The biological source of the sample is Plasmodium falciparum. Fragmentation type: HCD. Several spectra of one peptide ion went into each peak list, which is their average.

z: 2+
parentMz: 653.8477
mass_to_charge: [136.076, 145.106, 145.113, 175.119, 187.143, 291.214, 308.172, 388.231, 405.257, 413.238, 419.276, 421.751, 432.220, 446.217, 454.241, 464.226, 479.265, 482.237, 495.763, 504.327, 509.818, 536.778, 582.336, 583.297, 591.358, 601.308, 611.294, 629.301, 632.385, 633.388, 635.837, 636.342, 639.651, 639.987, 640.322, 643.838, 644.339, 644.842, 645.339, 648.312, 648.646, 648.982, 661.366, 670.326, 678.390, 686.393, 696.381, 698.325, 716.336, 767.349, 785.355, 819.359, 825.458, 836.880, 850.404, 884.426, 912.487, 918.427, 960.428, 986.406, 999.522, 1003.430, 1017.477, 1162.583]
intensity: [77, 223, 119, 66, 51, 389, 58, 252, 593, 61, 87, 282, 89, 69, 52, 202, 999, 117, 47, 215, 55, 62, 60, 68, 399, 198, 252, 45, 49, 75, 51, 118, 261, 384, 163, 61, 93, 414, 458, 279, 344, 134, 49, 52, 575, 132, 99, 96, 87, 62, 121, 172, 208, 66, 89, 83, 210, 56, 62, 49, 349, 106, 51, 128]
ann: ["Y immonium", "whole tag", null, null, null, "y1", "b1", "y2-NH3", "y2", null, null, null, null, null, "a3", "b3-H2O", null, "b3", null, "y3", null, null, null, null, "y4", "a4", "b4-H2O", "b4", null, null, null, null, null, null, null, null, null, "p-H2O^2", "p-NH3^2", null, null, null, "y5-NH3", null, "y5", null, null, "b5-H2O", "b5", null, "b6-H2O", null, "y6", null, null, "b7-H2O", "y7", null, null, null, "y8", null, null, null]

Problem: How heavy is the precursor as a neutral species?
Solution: 1305.681 Da, which is the difference m/z − 1.00728 multiplied by 2.

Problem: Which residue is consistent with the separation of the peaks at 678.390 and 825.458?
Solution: Observed 147.068, residue mass 147.068, matched to phenylalanine (F).

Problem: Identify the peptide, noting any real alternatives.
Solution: (+144.10)-YSSFSSVNK(+144.10)
Est. probability: 99%
Also possible: -

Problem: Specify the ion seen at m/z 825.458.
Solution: That's y6 at m/z 825.458, in other words the last 6 residues (FSSVNK), charge 1+.

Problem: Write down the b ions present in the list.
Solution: b1, b3, b4 and b5.

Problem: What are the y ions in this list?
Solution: y1, y2, y3, y4, y5, y6, y7 and y8.